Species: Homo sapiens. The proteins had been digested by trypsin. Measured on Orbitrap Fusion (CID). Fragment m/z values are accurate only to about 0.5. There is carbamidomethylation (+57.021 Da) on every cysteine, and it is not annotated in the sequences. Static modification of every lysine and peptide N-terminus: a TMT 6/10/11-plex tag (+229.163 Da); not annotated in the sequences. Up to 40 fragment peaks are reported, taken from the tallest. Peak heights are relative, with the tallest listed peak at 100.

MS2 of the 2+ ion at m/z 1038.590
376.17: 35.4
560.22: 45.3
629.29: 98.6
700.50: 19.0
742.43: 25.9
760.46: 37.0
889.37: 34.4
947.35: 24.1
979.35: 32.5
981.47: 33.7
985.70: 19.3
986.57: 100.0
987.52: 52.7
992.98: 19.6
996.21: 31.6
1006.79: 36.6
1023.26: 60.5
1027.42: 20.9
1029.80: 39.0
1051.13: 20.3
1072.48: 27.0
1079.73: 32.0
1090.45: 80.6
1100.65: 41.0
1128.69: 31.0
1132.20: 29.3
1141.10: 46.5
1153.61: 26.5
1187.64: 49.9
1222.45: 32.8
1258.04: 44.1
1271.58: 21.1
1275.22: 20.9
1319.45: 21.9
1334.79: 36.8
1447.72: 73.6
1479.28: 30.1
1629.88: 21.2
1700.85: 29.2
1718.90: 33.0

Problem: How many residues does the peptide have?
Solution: It contains 15 residues.

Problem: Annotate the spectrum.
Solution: [(376.17, "y1 +K"), (560.22, "y3 +LA"), (760.46, "y5 +TV"), (986.57, "y7 +PE"), (1100.65, "y8 +N"), (1187.64, "y9 +S"), (1334.79, "y10 +F"), (1447.72, "y11 +I"), (1718.90, "y14 +VGD"), (629.29, "b4"), (742.43, "b5 +I"), (1090.45, "b8 +FSN"), (1629.88, "b13"), (1700.85, "b14 +A"), (1072.48, "b8-H2O"), (889.37, "b6 or y6"), (1029.80, "p-H2O^2"), (987.52, "y7 isotope")]

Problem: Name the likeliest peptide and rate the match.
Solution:
1. QVGDIFSNPETVLAK: confident, 99%

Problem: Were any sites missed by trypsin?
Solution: Count: 0.

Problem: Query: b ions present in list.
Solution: b4, b5, b8, b13 and b14.

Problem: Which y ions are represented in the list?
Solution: y1, y3, y5, y7, y8, y9, y10, y11 and y14.